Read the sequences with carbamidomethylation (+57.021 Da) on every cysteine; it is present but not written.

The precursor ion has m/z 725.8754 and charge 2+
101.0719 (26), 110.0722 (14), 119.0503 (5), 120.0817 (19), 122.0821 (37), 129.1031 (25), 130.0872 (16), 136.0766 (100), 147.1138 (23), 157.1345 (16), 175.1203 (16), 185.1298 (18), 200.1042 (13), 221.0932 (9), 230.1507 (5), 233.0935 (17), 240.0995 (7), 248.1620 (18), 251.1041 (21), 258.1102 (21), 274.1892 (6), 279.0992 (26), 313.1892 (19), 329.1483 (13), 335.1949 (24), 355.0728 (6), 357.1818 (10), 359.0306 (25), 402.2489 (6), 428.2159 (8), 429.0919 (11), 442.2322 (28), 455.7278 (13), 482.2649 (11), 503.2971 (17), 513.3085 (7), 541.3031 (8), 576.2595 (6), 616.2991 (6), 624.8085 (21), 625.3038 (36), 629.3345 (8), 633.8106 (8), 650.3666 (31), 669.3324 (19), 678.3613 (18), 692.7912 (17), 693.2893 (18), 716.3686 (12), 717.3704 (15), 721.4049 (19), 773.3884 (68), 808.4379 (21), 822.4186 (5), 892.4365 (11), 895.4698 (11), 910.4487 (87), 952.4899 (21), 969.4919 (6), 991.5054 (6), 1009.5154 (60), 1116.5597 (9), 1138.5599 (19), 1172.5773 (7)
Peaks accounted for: 147.1138 (y(1) +K); 248.1620 (y(2) +T); 335.1949 (y(3) +S); 482.2649 (y(4) +F); 629.3345 (y(5) +F); 716.3686 (y(6) +S); 773.3884 (y(7) +G); 910.4487 (y(8) +H); 455.7278 (y(8)²⁺); 1009.5154 (y(9) +V); 1138.5599 (y(10) +E); 633.8106 (y(11)²⁺ +Q); 669.3324 (y(12)²⁺ +A); 185.1298 (b(2) +LA); 313.1892 (b(3) +Q); 442.2322 (b(4) +E); 541.3031 (b(5) +V); 678.3613 (b(6) +H); 822.4186 (b(8) +GS); 969.4919 (b(9) +F); 1116.5597 (b(10) +F); 129.1031 (y(1)-H2O); 130.0872 (y(1)-NH3); 230.1507 (y(2)-H2O); 892.4365 (y(8)-H2O); 991.5054 (y(9)-H2O); 624.8085 (y(11)-H2O²⁺); 625.3038 (y(11)-NH3²⁺); 157.1345 (a(2)); 513.3085 (a(5)); 650.3666 (a(6)); 200.1042 (internal-AQ); 240.0995 (internal-QE-H2O); 258.1102 (internal-QE); 329.1483 (internal-AQE); 357.1818 (internal-QEV); 428.2159 (internal-AQEV); 101.0719 (imm(Q)); 110.0722 (imm(H)); 120.0817 (imm(F))
Leading candidate: LAQEVHGSFFSTK (0.99)
Formula: C66H99N17O20; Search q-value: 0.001; Precursor neutral mass: 1449.736 Da; Cleavage: one end was not made by the enzyme; Stretches of unproven order: none

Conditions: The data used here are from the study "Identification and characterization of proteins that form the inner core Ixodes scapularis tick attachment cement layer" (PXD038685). The study covers Ixodes scapularis and Oryctolagus cuniculus. The sample: extract: urea protein extract, trypsin digest. Proteins were subjected to digestion with trypsin. Measured on Q Exactive HF.